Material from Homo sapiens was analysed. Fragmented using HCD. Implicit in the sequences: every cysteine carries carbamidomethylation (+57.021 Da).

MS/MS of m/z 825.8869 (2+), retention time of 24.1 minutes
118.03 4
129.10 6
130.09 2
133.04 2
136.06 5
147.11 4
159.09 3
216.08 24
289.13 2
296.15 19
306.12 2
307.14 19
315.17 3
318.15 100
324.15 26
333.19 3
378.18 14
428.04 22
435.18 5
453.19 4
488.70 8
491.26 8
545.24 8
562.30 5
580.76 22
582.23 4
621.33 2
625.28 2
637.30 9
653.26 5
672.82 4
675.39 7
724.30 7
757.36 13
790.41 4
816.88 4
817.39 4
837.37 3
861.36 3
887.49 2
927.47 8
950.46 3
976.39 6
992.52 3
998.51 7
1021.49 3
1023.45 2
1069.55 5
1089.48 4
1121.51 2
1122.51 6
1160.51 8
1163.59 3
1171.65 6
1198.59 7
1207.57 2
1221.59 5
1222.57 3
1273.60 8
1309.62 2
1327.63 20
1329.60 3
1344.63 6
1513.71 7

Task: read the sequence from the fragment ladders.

The neutral mass is 1649.759 Da for the 2+ precursor at m/z 825.8869.

Beginning at water plus a proton (19.018), read the y ions from the C-terminus:
y1 147.11: +128.09 = K
y2 307.14: +160.03 = C(+57.02)
y3 378.18: +71.04 = A
y4 491.26: +113.08 = L/I
y5 562.30: +71.04 = A
y6 675.39: +113.09 = L/I
y7 790.41: +115.02 = D
y8 927.47: +137.06 = H
y9 998.51: +71.04 = A
y10 1069.55: +71.04 = A
y11 1198.59: +129.04 = E
y12 1327.63: +129.04 = E
y13 1513.71: +186.08 = W
From the end of the y ladder to the whole peptide (MH+): 137.06 = H

From the N-terminus, the b series, with one proton (1.007) as its origin:
b2 324.15: +323.14 = a gap that could be H + W
b3 453.19: +129.04 = E
b4 582.23: +129.04 = E
b5 653.26: +71.03 = A
b6 724.30: +71.04 = A
b7 861.36: +137.06 = H
b8 976.39: +115.03 = D
b9 1089.48: +113.09 = L/I
b10 1160.51: +71.03 = A
b11 1273.60: +113.09 = L/I
b12 1344.63: +71.03 = A
MH+ - H2O - last b ion: 288.13 = a gap that could be C(+57.02) + K

This spectrum was matched to HWEEAAHDLALACK, which has a computed mass of 1649.762 Da. These steps cannot tell L from I.

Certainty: 99%
Fragment ions:
* 129.10 = y1-18
* 130.09 = y1-17
* 133.04 = Imm-C(cam)
* 147.11 = y1
* 159.09 = Imm-W
* 289.13 = y2-18
* 296.15 = a2
* 307.14 = y2
* 324.15 = b2
* 378.18 = y3
* 435.18 = b3-18
* 453.19 = b3
* 488.70 = b8^2
* 491.26 = y4
* 545.24 = b9^2
* 562.30 = y5
* 580.76 = b10^2
* 582.23 = b4
* 637.30 = b11^2
* 653.26 = b5
* 672.82 = b12^2
* 675.39 = y6
* 724.30 = b6
* 757.36 = y13^2
* 790.41 = y7
* 816.88 = precursor-18^2
* 817.39 = precursor-18^2 isotope
* 861.36 = b7
* 927.47 = y8
* 976.39 = b8
* 998.51 = y9
* 1069.55 = y10
* 1089.48 = b9
* 1160.51 = b10
* 1198.59 = y11
* 1273.60 = b11
* 1309.62 = y12-18
* 1327.63 = y12
* 1344.63 = b12
* 1513.71 = y13